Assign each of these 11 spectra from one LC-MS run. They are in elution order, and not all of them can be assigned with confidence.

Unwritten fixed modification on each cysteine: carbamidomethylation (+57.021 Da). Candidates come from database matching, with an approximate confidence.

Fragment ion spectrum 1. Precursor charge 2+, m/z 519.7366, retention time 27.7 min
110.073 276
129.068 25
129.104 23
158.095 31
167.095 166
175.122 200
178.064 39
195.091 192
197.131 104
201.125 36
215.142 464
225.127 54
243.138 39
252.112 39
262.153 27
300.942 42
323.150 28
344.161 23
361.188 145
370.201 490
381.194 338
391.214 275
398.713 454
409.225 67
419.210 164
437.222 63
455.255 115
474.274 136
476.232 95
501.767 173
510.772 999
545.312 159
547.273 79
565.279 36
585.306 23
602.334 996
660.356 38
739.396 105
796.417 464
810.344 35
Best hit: unassigned
Observed mass: 1037.459 Da

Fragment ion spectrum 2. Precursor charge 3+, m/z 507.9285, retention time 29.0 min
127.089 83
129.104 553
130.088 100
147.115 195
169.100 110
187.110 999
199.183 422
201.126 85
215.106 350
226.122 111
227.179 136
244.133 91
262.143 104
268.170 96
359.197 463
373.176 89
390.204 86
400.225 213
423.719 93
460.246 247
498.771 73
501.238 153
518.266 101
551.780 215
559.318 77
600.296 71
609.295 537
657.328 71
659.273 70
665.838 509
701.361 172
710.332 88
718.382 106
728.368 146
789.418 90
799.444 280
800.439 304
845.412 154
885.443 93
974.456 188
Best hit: no reliable match
Observed mass: 1520.764 Da

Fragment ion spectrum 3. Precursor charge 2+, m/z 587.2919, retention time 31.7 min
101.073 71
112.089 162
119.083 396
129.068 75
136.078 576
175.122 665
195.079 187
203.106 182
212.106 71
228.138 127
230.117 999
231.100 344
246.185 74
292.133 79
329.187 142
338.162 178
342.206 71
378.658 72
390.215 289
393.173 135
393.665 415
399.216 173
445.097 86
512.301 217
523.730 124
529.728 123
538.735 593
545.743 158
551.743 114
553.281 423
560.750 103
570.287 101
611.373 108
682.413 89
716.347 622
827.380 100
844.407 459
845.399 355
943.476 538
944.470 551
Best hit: TQVQYYGTGR selected as M+1
Est. probability: 75%
Competing matches: TQVQ[Deamidated]YYGTGR (15%)
Species: Brochothrix thermosphacta
Observed mass: 1172.569 Da (M+1 peak)
What each peak is for the first candidate:
101.073 71 Imm-Q
112.089 162 Imm-R-NH3
119.083 396 unassigned
129.068 75 unassigned
136.078 576 Imm-Y
175.122 665 y1
195.079 187 unassigned
203.106 182 unassigned
212.106 71 b2-H2O
228.138 127 int. QV
230.117 999 b2
231.100 344 unassigned
246.185 74 unassigned
292.133 79 int. QY
329.187 142 b3
338.162 178 unassigned
342.206 71 unassigned
378.658 72 unassigned
390.215 289 y4
393.173 135 unassigned
393.665 415 unassigned
399.216 173 unassigned
445.097 86 unassigned
512.301 217 unassigned
523.730 124 unassigned
529.728 123 unassigned
538.735 593 unassigned
545.743 158 unassigned
551.743 114 unassigned
553.281 423 y5
560.750 103 unassigned
570.287 101 unassigned
611.373 108 unassigned
682.413 89 unassigned
716.347 622 y6
827.380 100 y7-NH3
844.407 459 y7
845.399 355 unassigned
943.476 538 y8
944.470 551 unassigned

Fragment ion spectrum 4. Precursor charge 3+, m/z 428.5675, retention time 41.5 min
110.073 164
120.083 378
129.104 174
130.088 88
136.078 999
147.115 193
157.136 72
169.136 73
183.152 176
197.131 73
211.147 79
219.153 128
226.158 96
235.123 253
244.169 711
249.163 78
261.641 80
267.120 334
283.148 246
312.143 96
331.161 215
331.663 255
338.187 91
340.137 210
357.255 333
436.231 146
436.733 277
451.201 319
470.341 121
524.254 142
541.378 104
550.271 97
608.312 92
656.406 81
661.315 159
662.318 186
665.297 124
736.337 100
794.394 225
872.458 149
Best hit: no reliable match
Observed mass: 1282.681 Da

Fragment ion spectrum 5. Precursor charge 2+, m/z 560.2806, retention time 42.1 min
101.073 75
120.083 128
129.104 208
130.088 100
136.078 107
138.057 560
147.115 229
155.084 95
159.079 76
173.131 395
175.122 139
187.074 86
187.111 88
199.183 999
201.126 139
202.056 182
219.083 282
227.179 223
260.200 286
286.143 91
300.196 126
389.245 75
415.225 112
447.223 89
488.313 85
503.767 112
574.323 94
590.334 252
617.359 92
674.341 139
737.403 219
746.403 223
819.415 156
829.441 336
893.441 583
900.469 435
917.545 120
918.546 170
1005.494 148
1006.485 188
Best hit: AM[Oxidation]YFSASGLR selected as M+1
Est. probability: 80%
Observed mass: 1118.547 Da (M+1 peak)
What each peak is:
101.073 75 unassigned
120.083 128 Imm-F
129.104 208 unassigned
130.088 100 unassigned
136.078 107 Imm-Y
138.057 560 unassigned
147.115 229 unassigned
155.084 95 b2-CH4SO
159.079 76 unassigned
173.131 395 unassigned
175.122 139 y1
187.074 86 unassigned
187.111 88 unassigned
199.183 999 unassigned
201.126 139 unassigned
202.056 182 unassigned
219.083 282 b2
227.179 223 unassigned
260.200 286 unassigned
286.143 91 unassigned
300.196 126 unassigned
389.245 75 unassigned
415.225 112 unassigned
447.223 89 unassigned
488.313 85 unassigned
503.767 112 unassigned
574.323 94 unassigned
590.334 252 y6
617.359 92 unassigned
674.341 139 unassigned
737.403 219 y7
746.403 223 unassigned
819.415 156 unassigned
829.441 336 unassigned
893.441 583 unassigned
900.469 435 y8
917.545 120 unassigned
918.546 170 unassigned
1005.494 148 unassigned
1006.485 188 unassigned

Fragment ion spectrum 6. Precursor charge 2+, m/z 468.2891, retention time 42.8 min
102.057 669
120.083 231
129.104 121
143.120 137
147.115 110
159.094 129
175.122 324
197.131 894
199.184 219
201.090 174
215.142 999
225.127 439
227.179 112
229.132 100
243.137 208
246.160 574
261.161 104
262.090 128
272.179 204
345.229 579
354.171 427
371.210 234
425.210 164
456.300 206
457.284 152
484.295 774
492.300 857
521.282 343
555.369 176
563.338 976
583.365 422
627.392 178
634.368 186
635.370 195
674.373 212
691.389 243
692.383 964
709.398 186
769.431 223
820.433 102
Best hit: unidentified
Observed mass: 934.564 Da

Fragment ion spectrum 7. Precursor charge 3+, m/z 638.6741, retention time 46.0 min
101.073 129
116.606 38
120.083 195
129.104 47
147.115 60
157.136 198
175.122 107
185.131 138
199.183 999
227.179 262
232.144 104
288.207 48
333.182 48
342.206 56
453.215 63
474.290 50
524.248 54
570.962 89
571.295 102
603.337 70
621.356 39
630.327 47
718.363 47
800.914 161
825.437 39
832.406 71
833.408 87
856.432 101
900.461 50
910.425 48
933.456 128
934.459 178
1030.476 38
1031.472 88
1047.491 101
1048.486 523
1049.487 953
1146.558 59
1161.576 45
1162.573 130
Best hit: LAQGANVLVHEATFEADK selected as M+1
Est. probability: 99%
PTMs: none
Backbone bonds with an ion: 9 of 17
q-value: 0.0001
Species: Brochothrix thermosphacta
Observed mass: 1913.000 Da (M+1 peak)
Residues whose order the peaks leave open: G4-V7, E11-E15, A16-D17
What each peak is:
101.073 129 Imm-Q
116.606 38 unassigned
120.083 195 Imm-F
129.104 47 y1-H2O
147.115 60 y1
157.136 198 a2
175.122 107 unassigned
185.131 138 b2
199.183 999 unassigned
227.179 262 unassigned
232.144 104 unassigned
288.207 48 unassigned
333.182 48 y3
342.206 56 unassigned
453.215 63 unassigned
474.290 50 unassigned
524.248 54 y9(2+)
570.962 89 unassigned
571.295 102 unassigned
603.337 70 unassigned
621.356 39 unassigned
630.327 47 y11(2+)
718.363 47 unassigned
800.914 161 y15(2+)
825.437 39 unassigned
832.406 71 unassigned
833.408 87 unassigned
856.432 101 y16-NH3(2+)
900.461 50 y17(2+)
910.425 48 y8
933.456 128 unassigned
934.459 178 unassigned
1030.476 38 unassigned
1031.472 88 unassigned
1047.491 101 y9
1048.486 523 y9 isotope
1049.487 953 unassigned
1146.558 59 y10
1161.576 45 unassigned
1162.573 130 unassigned

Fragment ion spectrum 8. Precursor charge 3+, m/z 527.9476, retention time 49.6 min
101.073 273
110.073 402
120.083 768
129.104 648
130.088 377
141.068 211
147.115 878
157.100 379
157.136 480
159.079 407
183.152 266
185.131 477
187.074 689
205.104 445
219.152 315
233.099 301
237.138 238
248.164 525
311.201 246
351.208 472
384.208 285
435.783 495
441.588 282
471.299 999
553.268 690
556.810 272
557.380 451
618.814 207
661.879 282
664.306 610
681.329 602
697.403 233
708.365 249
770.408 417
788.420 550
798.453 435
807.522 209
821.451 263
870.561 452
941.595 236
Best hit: VFVHFSAIQSDGFK
Est. probability: 90%
PTMs: none
Error: +14.0 ppm
Backbone bonds with an ion: 6 of 13
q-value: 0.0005
Species: Brochothrix thermosphacta
Observed mass: 1580.821 Da
Residues whose order the peaks leave open: V1-V3, H4-A7, S10-D11, G12-F13
What each peak is:
101.073 273 Imm-Q
110.073 402 Imm-H
120.083 768 Imm-F
129.104 648 y1-H2O
130.088 377 y1-NH3
141.068 211 unassigned
147.115 878 y1
157.100 379 unassigned
157.136 480 unassigned
159.079 407 unassigned
183.152 266 unassigned
185.131 477 unassigned
187.074 689 unassigned
205.104 445 unassigned
219.152 315 a2
233.099 301 unassigned
237.138 238 unassigned
248.164 525 unassigned
311.201 246 unassigned
351.208 472 y3
384.208 285 int. FVH
435.783 495 unassigned
441.588 282 unassigned
471.299 999 unassigned
553.268 690 y5
556.810 272 unassigned
557.380 451 unassigned
618.814 207 y11(2+)
661.879 282 unassigned
664.306 610 y6-NH3
681.329 602 y6
697.403 233 unassigned
708.365 249 unassigned
770.408 417 b7-H2O
788.420 550 b7
798.453 435 unassigned
807.522 209 unassigned
821.451 263 unassigned
870.561 452 unassigned
941.595 236 unassigned

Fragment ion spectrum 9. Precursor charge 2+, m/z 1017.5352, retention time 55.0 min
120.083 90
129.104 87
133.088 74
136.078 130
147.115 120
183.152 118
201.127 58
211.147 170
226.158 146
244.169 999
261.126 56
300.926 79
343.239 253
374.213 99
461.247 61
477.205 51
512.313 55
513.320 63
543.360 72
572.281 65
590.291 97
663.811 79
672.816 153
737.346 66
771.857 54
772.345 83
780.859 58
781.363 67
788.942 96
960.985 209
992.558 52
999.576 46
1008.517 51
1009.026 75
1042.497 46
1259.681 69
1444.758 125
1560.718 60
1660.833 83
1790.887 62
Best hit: LPYSEGQD[Dehydrated]GISNTFSIVPK
Est. probability: 85%
PTMs: dehydration on D8
Error: +22.2 ppm
Backbone bonds with an ion: 11 of 18
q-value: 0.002
Observed mass: 2033.056 Da
Residues whose order the peaks leave open: G6-Q7, D8-I10, S11-F14, S15-I16
What each peak is:
120.083 90 Imm-F
129.104 87 y1-H2O
133.088 74 unassigned
136.078 130 Imm-Y
147.115 120 y1
183.152 118 a2
201.127 58 int. IS
211.147 170 b2
226.158 146 y2-H2O
244.169 999 y2
261.126 56 int. PY
300.926 79 unassigned
343.239 253 y3
374.213 99 b3
461.247 61 b4
477.205 51 int. PYSE
512.313 55 unassigned
513.320 63 unassigned
543.360 72 y5
572.281 65 b5-H2O
590.291 97 b5
663.811 79 unassigned
672.816 153 unassigned
737.346 66 unassigned
771.857 54 unassigned
772.345 83 unassigned
780.859 58 unassigned
781.363 67 unassigned
788.942 96 unassigned
960.985 209 y18(2+)
992.558 52 y9
999.576 46 unassigned
1008.517 51 p-H2O(2+)
1009.026 75 p-H2O(2+) isotope
1042.497 46 b10
1259.681 69 y12
1444.758 125 y14
1560.718 60 b15-H2O
1660.833 83 y16
1790.887 62 b17

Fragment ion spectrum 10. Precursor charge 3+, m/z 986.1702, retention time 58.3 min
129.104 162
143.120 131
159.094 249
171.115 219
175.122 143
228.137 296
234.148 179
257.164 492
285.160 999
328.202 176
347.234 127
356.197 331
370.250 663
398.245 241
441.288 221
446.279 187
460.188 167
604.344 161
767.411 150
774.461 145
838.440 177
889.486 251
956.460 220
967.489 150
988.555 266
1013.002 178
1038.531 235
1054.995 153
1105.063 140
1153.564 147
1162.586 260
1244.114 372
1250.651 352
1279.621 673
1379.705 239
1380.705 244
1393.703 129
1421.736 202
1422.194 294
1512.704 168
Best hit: IGGGIAYDALIAAEKEETDAEAYQEISK selected as M+1
Est. probability: 90%
PTMs: none
Backbone bonds with an ion: 17 of 27
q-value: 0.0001
Species: Brochothrix thermosphacta
Observed mass: 2955.489 Da (M+1 peak)
Residues whose order the peaks leave open: I1-G2, A9-L10, A12-K15, E16-D19, Q24-E25, S27-K28
What each peak is:
129.104 162 y1-H2O
143.120 131 a2
159.094 249 unassigned
171.115 219 b2
175.122 143 unassigned
228.137 296 b3
234.148 179 y2
257.164 492 a4
285.160 999 b4
328.202 176 unassigned
347.234 127 y3
356.197 331 unassigned
370.250 663 a5
398.245 241 b5
441.288 221 unassigned
446.279 187 unassigned
460.188 167 unassigned
604.344 161 y5
767.411 150 y6
774.461 145 unassigned
838.440 177 y7
889.486 251 unassigned
956.460 220 y17(2+)
967.489 150 y8
988.555 266 unassigned
1013.002 178 y18(2+)
1038.531 235 y9
1054.995 153 unassigned
1105.063 140 y20(2+)
1153.564 147 y21-H2O(2+)
1162.586 260 y21(2+)
1244.114 372 y22(2+)
1250.651 352 unassigned
1279.621 673 y23(2+)
1379.705 239 unassigned
1380.705 244 unassigned
1393.703 129 unassigned
1421.736 202 unassigned
1422.194 294 unassigned
1512.704 168 y13

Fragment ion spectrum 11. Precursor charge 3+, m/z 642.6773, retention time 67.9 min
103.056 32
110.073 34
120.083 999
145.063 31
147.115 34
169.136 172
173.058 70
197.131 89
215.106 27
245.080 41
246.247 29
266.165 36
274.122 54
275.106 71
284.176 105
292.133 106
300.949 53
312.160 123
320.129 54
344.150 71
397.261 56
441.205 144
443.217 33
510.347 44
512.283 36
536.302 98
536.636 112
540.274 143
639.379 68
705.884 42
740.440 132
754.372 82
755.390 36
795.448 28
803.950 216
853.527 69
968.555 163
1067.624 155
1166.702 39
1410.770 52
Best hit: N[Deamidated]GFPVDEVVDLTEILHK
Est. probability: 98%
PTMs: deamidation on N1
Error: +16.5 ppm
Backbone bonds with an ion: 12 of 16
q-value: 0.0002
Species: Brochothrix thermosphacta
Observed mass: 1925.010 Da
Residues whose order the peaks leave open: N1-G2, P4-V5, D6-E7, T12-E13
What each peak is:
103.056 32 unassigned
110.073 34 Imm-H
120.083 999 Imm-F
145.063 31 a2
147.115 34 y1
169.136 172 int. PV-CO
173.058 70 b2
197.131 89 int. PV
215.106 27 int. VD
245.080 41 int. DE
246.247 29 unassigned
266.165 36 y2-H2O
274.122 54 unassigned
275.106 71 unassigned
284.176 105 y2
292.133 106 a3
300.949 53 unassigned
312.160 123 int. PVD
320.129 54 b3
344.150 71 int. VDE
397.261 56 y3
441.205 144 int. PVDE
443.217 33 int. VDEV
510.347 44 y4
512.283 36 unassigned
536.302 98 y14(3+)
536.636 112 y14(3+) isotope
540.274 143 int. PVDEV
639.379 68 unassigned
705.884 42 y12(2+)
740.440 132 y6
754.372 82 unassigned
755.390 36 unassigned
795.448 28 unassigned
803.950 216 y14(2+)
853.527 69 y7
968.555 163 y8
1067.624 155 y9
1166.702 39 y10
1410.770 52 y12

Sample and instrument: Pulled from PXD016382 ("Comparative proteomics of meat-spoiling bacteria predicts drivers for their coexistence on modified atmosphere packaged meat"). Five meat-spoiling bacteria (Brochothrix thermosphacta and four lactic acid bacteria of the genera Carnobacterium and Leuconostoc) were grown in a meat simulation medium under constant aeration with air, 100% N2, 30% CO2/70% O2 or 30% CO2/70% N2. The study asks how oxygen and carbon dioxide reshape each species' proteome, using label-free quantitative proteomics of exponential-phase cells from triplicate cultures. Recorded for this sample: material: bacterial cells; medium: meat simulation medium; time: exponential growth phase. Digestion enzyme: trypsin. The spectra come from Q Exactive HF-X, and fragmentation was by HCD.